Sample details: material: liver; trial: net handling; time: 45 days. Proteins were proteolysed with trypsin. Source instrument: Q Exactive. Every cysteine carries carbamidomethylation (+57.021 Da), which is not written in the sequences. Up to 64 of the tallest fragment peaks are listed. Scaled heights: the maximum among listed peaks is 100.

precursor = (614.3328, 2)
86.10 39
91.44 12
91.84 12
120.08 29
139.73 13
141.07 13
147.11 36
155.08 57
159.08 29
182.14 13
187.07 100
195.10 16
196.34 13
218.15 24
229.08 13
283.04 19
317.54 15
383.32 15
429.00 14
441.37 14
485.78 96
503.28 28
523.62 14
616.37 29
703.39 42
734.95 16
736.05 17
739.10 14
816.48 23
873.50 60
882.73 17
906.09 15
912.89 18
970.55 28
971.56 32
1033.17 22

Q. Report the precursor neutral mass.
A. 1226.651 Da, calculated as (m/z − 1.00728) × 2.

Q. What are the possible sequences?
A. GEAPGLSIGEVAK (almost certain, 99%)

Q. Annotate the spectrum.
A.
- 86.10: imm(L/I)
- 147.11: y1
- 155.08: int(PG)
- 159.08: a2
- 187.07: b2
- 218.15: y2
- 485.78: y10 2+
- 503.28: y5
- 616.37: y6
- 703.39: y7
- 816.48: y8
- 873.50: y9
- 970.55: y10
- 971.56: y10 13C

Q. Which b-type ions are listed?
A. b2.